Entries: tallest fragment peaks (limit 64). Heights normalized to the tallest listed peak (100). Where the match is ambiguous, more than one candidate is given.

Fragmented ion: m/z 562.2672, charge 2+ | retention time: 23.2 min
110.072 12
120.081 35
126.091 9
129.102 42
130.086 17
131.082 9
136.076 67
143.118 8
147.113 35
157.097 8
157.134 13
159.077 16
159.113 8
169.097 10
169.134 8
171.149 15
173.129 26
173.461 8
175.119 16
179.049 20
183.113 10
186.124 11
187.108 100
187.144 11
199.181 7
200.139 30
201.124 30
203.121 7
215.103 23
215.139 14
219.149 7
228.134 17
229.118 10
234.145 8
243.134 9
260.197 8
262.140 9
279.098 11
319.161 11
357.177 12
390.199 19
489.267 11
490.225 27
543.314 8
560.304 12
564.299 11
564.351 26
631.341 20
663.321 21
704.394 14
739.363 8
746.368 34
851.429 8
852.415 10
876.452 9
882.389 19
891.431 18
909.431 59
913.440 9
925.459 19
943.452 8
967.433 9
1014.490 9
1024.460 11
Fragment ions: y1-H2O at 129.102, y1-NH3 at 130.086, Y immonium at 136.076, y1 at 147.113, a2 at 187.108, b2 at 215.103, int VAG at 228.134, y2 at 262.140, y3 at 319.161, int DAAV at 357.177, y4 at 390.199, y5 at 489.267, y6 at 560.304, y7 at 631.341, y8 at 746.368, y9 at 909.431
Proposed peptide: DVYDAAVAGDK, 0.99
Theoretical neutral mass: 1122.5193 Da
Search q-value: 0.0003
Order taken from the database: D1-V2

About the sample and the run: Experimental condition: organism: mouse gut microbiome with Escherichia coli spike-in; material: feces peptides spiked with E. coli peptides; treatment: 13C-labeled E. coli peptide spike-in; dose: 2 atom% 13C. Digestion of the proteins employed trypsin. Instrument used: Orbitrap Fusion. Fragmentation used: HCD.